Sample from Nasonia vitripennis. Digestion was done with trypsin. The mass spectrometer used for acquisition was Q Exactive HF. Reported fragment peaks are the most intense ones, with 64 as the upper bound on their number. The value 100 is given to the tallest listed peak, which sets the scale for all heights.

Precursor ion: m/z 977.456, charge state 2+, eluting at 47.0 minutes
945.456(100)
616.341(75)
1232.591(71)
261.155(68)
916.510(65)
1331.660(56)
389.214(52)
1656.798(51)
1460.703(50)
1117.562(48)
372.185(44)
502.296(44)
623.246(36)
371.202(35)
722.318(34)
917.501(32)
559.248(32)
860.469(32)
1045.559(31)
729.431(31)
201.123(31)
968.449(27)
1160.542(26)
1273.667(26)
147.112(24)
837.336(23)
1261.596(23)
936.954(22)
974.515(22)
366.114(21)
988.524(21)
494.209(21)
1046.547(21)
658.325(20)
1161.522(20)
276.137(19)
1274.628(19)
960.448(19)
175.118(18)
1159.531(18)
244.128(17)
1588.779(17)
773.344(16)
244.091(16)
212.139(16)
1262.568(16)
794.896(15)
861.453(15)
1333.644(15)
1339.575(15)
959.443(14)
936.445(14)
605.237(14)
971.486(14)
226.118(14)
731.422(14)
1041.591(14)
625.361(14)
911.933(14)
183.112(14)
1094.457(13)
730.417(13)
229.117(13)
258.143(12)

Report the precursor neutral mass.
By the relation M = (m/z − 1.00728) × 2, M is 1952.897 Da.

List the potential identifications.
  MSM(+15.99)KEVDEQMLNIQNK - 95%

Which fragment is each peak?
147.112 -> y(1)+, 261.155 -> y(2)+, 389.214 -> y(3)+, 502.296 -> y(4)+, 616.341 -> y(5)+, 729.431 -> y(6)+, 860.469 -> y(7)+, 988.524 -> y(8)+, 1117.562 -> y(9)+, 1232.591 -> y(10)+, 1331.660 -> y(11)+, 1460.703 -> y(12)+, 1588.779 -> y(13)+, 794.896 -> y(13)++, 911.933 -> y(15)++, 366.114 -> b(3)+, 494.209 -> b(4)+, 623.246 -> b(5)+, 722.318 -> b(6)+, 837.336 -> b(7)+, 1094.457 -> b(9)+, 244.128 -> y(2)-NH3+, 371.202 -> y(3)-H2O+, 372.185 -> y(3)-NH3+, 971.486 -> y(8)-NH3+, 605.237 -> b(5)-H2O+, 658.325 -> b(6)-CH4SO+, 773.344 -> b(7)-CH4SO+, 945.456 -> parent-CH4SO++, 968.449 -> parent-H2O++, 201.123 -> int EV-CO, 229.117 -> int EV, 258.143 -> int KE, 276.137 -> int M(+15.99)K

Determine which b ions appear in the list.
b3, b4, b5, b6, b7 and b9.

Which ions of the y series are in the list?
y1, y2, y3, y4, y5, y6, y7, y8, y9, y10, y11, y12, y13 and y15.